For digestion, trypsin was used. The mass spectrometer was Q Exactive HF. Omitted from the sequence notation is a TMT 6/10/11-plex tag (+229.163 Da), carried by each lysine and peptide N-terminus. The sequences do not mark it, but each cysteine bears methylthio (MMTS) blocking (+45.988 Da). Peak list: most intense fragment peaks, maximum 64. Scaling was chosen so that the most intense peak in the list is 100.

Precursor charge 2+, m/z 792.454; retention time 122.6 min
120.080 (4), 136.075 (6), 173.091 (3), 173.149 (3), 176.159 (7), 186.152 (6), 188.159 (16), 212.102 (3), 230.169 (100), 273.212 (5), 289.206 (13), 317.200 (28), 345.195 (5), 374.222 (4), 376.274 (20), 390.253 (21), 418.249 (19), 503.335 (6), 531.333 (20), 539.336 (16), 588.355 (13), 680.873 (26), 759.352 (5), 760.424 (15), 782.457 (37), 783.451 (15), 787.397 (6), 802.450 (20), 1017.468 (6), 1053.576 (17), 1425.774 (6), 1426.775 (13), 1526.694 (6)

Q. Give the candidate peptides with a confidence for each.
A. STIGVDGSVYK
Match probability: 99%

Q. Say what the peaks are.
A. 230.169 cleaved tag | 782.457 y5+ | 317.200 b1+ | 390.253 a2+ | 802.450 b6+ | 531.333 b3+ | 376.274 y1+ | 418.249 b2+ | 1053.576 y8+ | 539.336 y2+ | 783.451 precursor-H2O++ | 588.355 b4+ | 289.206 a1+ | 136.075 imm(Y) | 503.335 a3+

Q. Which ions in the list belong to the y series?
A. y1, y2, y5 and y8.

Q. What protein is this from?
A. Hexokinase-2 (Hk2, O08528, Mus musculus), residues 408 to 418; number of other genes with the same peptide: 1.